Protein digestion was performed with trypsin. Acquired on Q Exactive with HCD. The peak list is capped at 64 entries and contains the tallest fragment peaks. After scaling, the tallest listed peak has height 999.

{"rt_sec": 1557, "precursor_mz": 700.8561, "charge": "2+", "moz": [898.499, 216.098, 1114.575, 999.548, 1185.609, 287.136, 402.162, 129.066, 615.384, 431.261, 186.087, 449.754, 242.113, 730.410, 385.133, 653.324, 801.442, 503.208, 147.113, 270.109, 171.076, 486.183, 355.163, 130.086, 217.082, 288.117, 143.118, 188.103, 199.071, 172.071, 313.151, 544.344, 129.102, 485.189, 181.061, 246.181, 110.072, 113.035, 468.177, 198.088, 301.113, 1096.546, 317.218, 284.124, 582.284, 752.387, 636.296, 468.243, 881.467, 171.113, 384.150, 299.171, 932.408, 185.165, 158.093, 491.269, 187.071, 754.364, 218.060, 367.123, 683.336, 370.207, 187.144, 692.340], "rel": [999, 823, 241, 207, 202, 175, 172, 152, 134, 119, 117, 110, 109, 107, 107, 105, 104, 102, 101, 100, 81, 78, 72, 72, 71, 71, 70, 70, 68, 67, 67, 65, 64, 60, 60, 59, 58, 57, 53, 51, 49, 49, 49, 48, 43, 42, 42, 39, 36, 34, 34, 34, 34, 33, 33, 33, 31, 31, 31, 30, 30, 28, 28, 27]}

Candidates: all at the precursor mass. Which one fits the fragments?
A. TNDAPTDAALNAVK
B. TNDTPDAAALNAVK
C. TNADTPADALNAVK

C, peptide TNADTPADALNAVK.

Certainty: very strong, 99%
Peak annotations: {"129.102": "y1-H2O+", "130.086": "y1-NH3+", "143.118": "AV-CO internal", "147.113": "y1+", "158.093": "NA-CO internal", "171.113": "AV internal", "186.087": "NA internal", "187.071": "AD internal", "188.103": "a2+", "198.088": "b2-H2O+", "199.071": "b2-NH3+", "216.098": "b2+", "217.082": "DT internal", "246.181": "y2+", "270.109": "b3-NH3+", "284.124": "PAD internal", "287.136": "b3+", "288.117": "ADT internal", "299.171": "ALN internal", "301.113": "NAD internal", "317.218": "y3+", "355.163": "PADA internal", "370.207": "ALNA internal", "384.150": "b4-H2O+", "385.133": "b4-NH3+", "402.162": "b4+", "431.261": "y4+", "449.754": "y9++", "468.243": "PADAL internal", "486.183": "b5-NH3+", "491.269": "y10-H2O++", "503.208": "b5+", "544.344": "y5+", "615.384": "y6+", "692.340": "precursor-NH3++", "730.410": "y7+", "801.442": "y8+", "881.467": "y9-NH3+", "898.499": "y9+", "999.548": "y10+", "1114.575": "y11+", "1185.609": "y12+"}